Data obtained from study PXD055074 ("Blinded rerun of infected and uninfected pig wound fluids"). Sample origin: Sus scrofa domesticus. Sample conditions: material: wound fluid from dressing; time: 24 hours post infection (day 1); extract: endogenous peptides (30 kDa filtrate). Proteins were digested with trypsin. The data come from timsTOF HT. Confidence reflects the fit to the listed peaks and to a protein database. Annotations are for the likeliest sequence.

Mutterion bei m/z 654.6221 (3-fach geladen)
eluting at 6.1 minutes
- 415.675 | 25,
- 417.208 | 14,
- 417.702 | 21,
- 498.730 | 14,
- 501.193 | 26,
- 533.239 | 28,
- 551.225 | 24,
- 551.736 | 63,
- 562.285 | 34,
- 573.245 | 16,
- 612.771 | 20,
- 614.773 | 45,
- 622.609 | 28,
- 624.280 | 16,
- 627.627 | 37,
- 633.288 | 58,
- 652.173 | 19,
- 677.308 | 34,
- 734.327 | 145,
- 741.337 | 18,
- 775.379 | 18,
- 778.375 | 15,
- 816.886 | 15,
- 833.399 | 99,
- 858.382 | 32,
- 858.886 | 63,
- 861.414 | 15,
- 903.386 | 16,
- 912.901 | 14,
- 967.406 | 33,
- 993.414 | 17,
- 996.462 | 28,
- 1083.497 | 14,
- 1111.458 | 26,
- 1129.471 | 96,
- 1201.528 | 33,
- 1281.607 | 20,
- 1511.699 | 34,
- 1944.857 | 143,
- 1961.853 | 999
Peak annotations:
  562.285 y5
  677.308 y6 +D
  734.327 y7 +G
  833.399 y8 +V
  417.208 y8²⁺
  996.462 y9 +Y
  498.730 y9²⁺
  1083.497 y10 +S
  1511.699 y14
  858.382 y16²⁺ +GM[+15.9949]
  1129.471 b10
  614.773 b11²⁺ +V
  533.239 y10-H2O²⁺
  1111.458 b10-H2O
  633.288 p-CH4SO³⁺
  1961.853 p
  858.886 y16²⁺ isotope
Sequence: M[+15.9949]VGM[+15.9949]GQKDSYVGDEAQSK (prob. 0.90)
Error: -3.1 ppm
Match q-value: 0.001
Precursor neutral mass: 1960.844 Da
Stretches of unproven order: M1-V2, G3-M4, G5-D8, E14-K18